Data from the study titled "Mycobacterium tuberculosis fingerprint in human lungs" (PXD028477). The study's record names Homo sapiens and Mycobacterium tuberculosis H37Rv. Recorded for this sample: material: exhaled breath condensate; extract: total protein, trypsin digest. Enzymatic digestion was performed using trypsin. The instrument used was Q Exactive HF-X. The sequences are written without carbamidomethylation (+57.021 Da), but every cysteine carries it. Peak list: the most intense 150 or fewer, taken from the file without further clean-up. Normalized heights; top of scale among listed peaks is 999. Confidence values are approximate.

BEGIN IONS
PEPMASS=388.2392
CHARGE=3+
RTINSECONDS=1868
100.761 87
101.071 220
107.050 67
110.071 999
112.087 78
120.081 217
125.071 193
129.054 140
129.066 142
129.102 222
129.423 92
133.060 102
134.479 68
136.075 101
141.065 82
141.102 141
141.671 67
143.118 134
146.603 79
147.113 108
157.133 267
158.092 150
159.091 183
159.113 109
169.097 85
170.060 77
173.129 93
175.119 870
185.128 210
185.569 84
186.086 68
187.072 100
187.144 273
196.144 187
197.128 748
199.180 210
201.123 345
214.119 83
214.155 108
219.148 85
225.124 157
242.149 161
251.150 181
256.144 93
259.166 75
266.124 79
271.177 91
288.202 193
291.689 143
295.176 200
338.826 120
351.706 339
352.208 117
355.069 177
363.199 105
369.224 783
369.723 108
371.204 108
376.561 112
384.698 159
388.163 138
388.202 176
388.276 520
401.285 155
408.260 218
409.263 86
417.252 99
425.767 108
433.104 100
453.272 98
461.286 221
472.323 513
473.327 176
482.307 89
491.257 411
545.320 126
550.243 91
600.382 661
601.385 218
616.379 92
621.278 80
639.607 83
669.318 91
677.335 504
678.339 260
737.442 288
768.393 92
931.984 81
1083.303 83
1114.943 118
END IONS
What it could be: {"QLALHQALIR": "99%"}
Error: -2.1 ppm
Intensity explained: 45%
Bonds covered: 8 of 9
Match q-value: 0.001
Neutral mass: 1161.696 Da
Peak labels:
m/z 175.119: y1+
m/z 288.202: y2+
m/z 401.285: y3+
m/z 472.323: y4+
m/z 600.382: y5+
m/z 737.442: y6+
m/z 369.224: y6++
m/z 425.767: y7++
m/z 461.286: y8++
m/z 242.149: b2+
m/z 158.092: y1-NH3+
m/z 271.177: y2-NH3+
m/z 417.252: y7-NH3++
m/z 225.124: b2-NH3+
m/z 295.176: b3-H2O+
m/z 408.260: b4-H2O+
m/z 545.320: b5-H2O+
m/z 101.071: a1+
m/z 214.155: a2+
m/z 157.133: internal LA-CO
m/z 185.128: internal LA
m/z 251.150: internal LH
m/z 266.124: internal HQ
m/z 110.071: imm. H
m/z 112.087: imm. R-NH3
m/z 369.723: y6++ M+1
m/z 409.263: b4-H2O+ M+1
m/z 473.327: y4+ M+1
m/z 601.385: y5+ M+1